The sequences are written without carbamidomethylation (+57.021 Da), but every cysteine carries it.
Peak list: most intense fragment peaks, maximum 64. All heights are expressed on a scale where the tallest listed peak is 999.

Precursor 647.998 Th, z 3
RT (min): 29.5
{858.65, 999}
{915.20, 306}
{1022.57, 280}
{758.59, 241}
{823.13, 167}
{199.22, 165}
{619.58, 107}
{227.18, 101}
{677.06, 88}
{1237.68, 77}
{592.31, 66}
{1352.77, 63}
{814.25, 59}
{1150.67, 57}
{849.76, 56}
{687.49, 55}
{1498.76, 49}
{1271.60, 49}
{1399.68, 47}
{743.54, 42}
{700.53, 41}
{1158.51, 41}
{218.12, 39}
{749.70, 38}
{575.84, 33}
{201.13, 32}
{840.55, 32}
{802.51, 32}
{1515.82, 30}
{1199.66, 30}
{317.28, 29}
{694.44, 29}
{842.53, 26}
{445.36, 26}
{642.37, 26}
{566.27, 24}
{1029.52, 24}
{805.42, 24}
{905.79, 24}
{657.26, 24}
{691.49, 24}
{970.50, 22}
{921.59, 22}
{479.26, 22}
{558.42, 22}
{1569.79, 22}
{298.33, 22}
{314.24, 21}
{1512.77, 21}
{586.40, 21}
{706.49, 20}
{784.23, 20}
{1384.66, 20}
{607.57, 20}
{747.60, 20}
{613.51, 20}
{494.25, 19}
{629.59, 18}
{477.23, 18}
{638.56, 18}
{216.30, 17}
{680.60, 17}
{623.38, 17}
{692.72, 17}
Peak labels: {"y15++": 858.65, "y16++": 915.20, "y9": 1022.57, "y13++": 758.59, "y14++": 823.13, "a2": 199.22, "y11++ or b11-H2O++": 619.58, "b2": 227.18, "y12++": 677.06, "y11": 1237.68, "y12": 1352.77, "y10": 1150.67, "y6": 687.49, "y13-NH3": 1498.76, "y2": 218.12, "y10++": 575.84, "y2-NH3": 201.13, "y7": 802.51, "y13": 1515.82, "y3": 317.28, "y4": 445.36, "y5": 558.42, "b3": 298.33, "b12": 1384.66}
Call: ILAEYDSKYGDEIQVAK
Match probability: 0.99
Intensity explained: 73%; Precursor neutral mass: 1940.972 Da; Order taken from the database: Y9-G10, A16-K17

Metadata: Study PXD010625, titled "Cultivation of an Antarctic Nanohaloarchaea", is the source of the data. Sample conditions: run type: fraction series; organism: Candidatus Nanohaloarchaeum antarcticus with Halorubrum lacusprofundi (enrichment co-culture); material: cells (whole cell protein extract); extract: SDS-PAGE gel slice, in-gel trypsin digest; fraction: gel slice 52-95 kDa. Proteins were subjected to digestion with trypsin. The spectra were recorded on Orbitrap Fusion Lumos. MS2 resolution: low (0.5 m/z tolerance).